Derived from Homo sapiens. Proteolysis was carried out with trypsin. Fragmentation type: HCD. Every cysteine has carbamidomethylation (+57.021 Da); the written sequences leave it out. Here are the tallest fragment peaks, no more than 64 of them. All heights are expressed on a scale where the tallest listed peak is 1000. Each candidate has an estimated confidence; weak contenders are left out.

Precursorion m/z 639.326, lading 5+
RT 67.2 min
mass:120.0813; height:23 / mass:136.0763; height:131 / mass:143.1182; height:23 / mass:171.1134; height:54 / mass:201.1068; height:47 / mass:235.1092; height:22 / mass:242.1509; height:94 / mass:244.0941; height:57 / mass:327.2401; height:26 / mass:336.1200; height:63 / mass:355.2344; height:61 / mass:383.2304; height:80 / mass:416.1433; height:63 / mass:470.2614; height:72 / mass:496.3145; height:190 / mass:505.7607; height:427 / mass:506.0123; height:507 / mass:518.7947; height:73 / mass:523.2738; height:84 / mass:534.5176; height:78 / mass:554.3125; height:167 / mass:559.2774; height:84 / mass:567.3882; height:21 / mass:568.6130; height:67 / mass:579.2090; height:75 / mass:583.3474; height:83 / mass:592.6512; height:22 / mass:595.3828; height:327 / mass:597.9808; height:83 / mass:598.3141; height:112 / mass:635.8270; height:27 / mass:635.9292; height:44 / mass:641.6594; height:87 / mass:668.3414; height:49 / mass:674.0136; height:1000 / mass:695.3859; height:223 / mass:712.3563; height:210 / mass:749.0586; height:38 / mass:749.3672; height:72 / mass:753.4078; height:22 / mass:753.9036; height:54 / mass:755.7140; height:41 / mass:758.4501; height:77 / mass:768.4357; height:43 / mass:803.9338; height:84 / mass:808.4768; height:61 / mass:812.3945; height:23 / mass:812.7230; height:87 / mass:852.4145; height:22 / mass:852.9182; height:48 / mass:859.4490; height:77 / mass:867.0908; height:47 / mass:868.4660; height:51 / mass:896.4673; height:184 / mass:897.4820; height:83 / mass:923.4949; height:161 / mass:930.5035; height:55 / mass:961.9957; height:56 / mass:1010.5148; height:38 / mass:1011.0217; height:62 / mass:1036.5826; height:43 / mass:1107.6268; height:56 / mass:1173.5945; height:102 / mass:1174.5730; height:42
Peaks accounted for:
523.2738,y4+
753.4078,y12++
803.9338,y13++ +T
896.4673,y15++ +GQ
597.9808,y15+++
961.9957,y16++ +M
641.6594,y16+++
1010.5148,y17++ +P
674.0136,y17+++
712.3563,y18+++ +D
812.3945,y21+++ +GDQ
383.2304,b4+
496.3145,b5+ +I
595.3828,b6+ +V
758.4501,b7+ +Y
930.5035,b9+ +GD
1173.5945,b11+ +QD
859.4490,y14-NH3++
171.1134,a2+
242.1509,a3+
355.2344,a4+
567.3882,a6+
635.9292,parent-NH3^5
235.1092,internal-SF
244.0941,internal-DQ
336.1200,internal-YGD
416.1433,internal-GDQD
120.0813,Imm-F
136.0763,Imm-Y
598.3141,y15+++ isotope
1011.0217,y17++ isotope
Shortlist: {"TPALIVYGDQDPMGQTSFEHLKQLPNHR": "90%"}
PTMs: none
Molecular formula: C141H218N40O43S
Share of listed intensity explained: 54%
Bond coverage: 12 of 27
Source protein: Putative protein-lysine deacylase ABHD14B (ABHD14B, Q96IU4)
Protein positions: 152-179
Organism: Homo sapiens
Observed mass: 3191.594 Da
Order taken from the database: T1-L4, G8-D9, G14-Q15, S17-L24, P25-R28